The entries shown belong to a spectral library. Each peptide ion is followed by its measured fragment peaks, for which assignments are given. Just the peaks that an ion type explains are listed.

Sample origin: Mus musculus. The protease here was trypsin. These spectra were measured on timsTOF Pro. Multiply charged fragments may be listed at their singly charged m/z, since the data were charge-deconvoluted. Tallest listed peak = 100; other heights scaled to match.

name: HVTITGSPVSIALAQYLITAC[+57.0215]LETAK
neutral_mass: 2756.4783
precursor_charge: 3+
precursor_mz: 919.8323
mass_to_charge: [561.319, 678.357, 696.366, 721.352, 792.391, 892.492, 893.441, 961.507, 979.518, 1006.521, 1074.591, 1092.606, 1119.604, 1145.627, 1163.638, 1276.723, 1282.669, 1347.757, 1475.821, 1620.876, 1638.881, 1751.966]
RelativeIntensity: [9, 8, 21, 23, 27, 10, 52, 34, 23, 40, 32, 9, 21, 6, 100, 45, 15, 45, 13, 8, 36, 16]
assignment: ["y5", "b7-H2O", "b7", "y6", "y7", "b9", "y8", "b10-H2O", "b10", "y9", "b11-H2O", "b11", "y10", "b12-H2O", "b12", "b13", "y11", "b14", "b15", "b16-H2O", "b16", "b17"]
Estimated probability: 0.99

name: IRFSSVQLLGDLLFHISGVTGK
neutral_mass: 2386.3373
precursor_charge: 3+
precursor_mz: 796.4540
mass_to_charge: [305.180, 409.730, 548.304, 591.326, 661.386, 790.446, 798.446, 818.448, 931.536, 945.514, 1044.612, 1058.587, 1059.593, 1171.683, 1216.670, 1286.715, 1329.751, 1343.728, 1456.811, 1708.951, 1726.958, 1840.048, 1984.102, 2083.162, 2387.339]
RelativeIntensity: [1, 1, 3, 1, 5, 1, 8, 5, 7, 9, 1, 1, 4, 4, 5, 1, 4, 2, 2, 1, 3, 2, 1, 4, 100]
assignment: ["y3", "b7++", "y6", "b5", "y7", "p-H2O+++", "y8", "b7", "b8", "y9", "b9", "y10", "y20++", "y11", "b11", "y12", "b12", "y13", "y14", "b15-H2O", "b15", "b16", "b18", "b19", "p"]
Estimated probability: 0.99